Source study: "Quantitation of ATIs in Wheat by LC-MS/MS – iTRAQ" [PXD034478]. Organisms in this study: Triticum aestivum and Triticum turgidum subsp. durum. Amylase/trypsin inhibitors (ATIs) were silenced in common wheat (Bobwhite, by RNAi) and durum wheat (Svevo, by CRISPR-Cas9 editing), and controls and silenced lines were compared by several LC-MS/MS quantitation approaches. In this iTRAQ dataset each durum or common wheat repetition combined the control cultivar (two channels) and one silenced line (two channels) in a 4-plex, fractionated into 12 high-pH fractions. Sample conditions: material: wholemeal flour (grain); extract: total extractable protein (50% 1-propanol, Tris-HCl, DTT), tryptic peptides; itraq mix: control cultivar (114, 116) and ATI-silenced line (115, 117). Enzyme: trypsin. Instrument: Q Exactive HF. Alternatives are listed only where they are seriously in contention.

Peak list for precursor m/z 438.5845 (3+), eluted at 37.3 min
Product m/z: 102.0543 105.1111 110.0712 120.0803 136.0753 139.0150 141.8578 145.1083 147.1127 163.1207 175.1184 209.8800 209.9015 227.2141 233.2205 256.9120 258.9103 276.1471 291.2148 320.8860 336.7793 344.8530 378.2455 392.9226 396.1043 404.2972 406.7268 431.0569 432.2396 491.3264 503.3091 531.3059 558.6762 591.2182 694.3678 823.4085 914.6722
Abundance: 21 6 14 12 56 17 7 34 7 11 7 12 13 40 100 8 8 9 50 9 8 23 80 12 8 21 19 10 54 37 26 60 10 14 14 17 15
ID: [+144.1021]-MVGVYELSK[+144.1021]
Reliability: 99%
Modifications: an iTRAQ 4-plex tag on the N-terminus and an iTRAQ 4-plex tag on K9
Molecular formula: C54[13C]6H100N12[15N]2O16S
Monoisotopic mass: 1312.7304 Da
Bonds covered: 7 of 8
Residues whose order the peaks leave open: V2-G3
Peaks accounted for:
291.2148 → y1 +K[+144.1021]
378.2455 → y2 +S
491.3264 → y3 +L
276.1471 → b1 +[+144.1021]-M
432.2396 → b3 +VG
531.3059 → b4 +V
694.3678 → b5 +Y
823.4085 → b6 +E
503.3091 → a4
102.0543 → imm. E
136.0753 → imm. Y
145.1083 → intact tag